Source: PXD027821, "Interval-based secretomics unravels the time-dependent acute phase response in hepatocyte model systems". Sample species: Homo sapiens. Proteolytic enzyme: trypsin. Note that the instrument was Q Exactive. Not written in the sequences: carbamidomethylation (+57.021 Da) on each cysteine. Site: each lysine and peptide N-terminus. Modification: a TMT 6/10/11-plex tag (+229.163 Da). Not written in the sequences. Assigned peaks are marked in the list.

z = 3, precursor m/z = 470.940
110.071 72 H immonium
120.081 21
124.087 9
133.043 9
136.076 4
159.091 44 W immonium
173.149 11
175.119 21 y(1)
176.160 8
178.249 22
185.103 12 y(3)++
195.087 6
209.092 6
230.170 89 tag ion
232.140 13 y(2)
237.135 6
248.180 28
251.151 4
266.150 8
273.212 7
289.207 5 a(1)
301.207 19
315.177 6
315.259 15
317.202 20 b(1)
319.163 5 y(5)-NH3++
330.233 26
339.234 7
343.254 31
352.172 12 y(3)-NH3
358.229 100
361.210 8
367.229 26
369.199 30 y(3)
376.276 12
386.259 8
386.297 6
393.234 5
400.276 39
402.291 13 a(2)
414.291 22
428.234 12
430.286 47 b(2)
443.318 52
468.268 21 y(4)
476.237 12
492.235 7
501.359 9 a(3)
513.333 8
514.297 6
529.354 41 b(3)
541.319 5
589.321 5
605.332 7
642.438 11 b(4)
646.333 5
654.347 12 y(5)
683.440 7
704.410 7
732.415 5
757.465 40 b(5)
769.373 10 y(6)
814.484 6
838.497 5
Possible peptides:
  SLVLDWVHGR (confidence 99%)
Modified residues: only the fixed ones; Explained intensity: 46%; Backbone bonds with an ion: 9 of 9; Protein match: WD repeat-containing protein 81 (WDR81, Q562E7); Species: Homo sapiens